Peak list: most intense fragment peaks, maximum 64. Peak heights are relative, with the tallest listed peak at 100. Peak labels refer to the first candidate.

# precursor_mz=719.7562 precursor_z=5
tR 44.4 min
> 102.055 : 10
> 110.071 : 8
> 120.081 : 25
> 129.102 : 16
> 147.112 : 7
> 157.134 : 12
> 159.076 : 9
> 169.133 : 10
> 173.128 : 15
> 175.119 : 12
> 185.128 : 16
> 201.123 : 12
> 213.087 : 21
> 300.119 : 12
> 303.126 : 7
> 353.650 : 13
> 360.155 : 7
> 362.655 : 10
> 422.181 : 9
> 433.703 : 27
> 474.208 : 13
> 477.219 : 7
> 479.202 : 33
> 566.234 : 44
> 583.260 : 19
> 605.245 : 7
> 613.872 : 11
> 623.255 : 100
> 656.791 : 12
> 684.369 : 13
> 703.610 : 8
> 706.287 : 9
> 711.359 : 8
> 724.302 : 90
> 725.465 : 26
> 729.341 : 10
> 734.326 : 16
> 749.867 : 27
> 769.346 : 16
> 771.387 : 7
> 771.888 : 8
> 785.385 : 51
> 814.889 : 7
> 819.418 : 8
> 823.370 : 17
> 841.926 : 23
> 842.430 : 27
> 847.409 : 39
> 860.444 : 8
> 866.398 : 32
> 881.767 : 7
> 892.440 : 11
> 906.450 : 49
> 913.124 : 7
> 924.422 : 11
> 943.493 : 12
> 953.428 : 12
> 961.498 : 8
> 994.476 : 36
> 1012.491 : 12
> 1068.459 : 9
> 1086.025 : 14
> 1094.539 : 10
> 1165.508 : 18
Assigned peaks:
175.119: y1+ +R
422.181: y3+ +SC[+57.0215]
479.202: y4+ +G
566.234: y5+ +S
623.255: y6+ +G
724.302: y7+ +T
362.655: y7++
823.370: y8+ +V
924.422: y9+ +T
892.440: y17++
1094.539: y31+++
185.128: b2+ +IA
729.341: b7+
749.867: b14++
785.385: b15++ +A
841.926: b16++ +L
906.450: b17++ +E
1012.491: b19++ +PD
1086.025: b20++ +F
605.245: y6-H2O+
303.126: y6-H2O++
706.287: y7-H2O+
353.650: y7-H2O++
157.134: a2+
159.076: int. TG
173.128: int. SI-CO
201.123: int. SI
213.087: int. PD
360.155: int. PDF
102.055: imm. E
120.081: imm. F
842.430: b16++ isotope
Best hit: IAEDDGKPRPAFSNALEPDFKATSITVTGSGSC[+57.0215]R
ID confidence: 0.99
Modified residues: carbamidomethylation on C33 | Calculated monoisotopic mass: 3593.7420 Da | Precursor mass error: +0.7 ppm | Bond coverage: 17 of 33 | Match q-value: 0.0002 | Measured neutral mass: 3593.745 Da | Stretches of unproven order: I1-A2, D4-K7, P8-N14, P18-D19, K21-I25, S32-C33

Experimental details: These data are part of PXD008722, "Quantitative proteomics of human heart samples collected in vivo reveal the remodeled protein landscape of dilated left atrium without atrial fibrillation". The material is from Homo sapiens. Proteins were proteolysed with trypsin. Data were collected with HCD fragmentation on Q Exactive.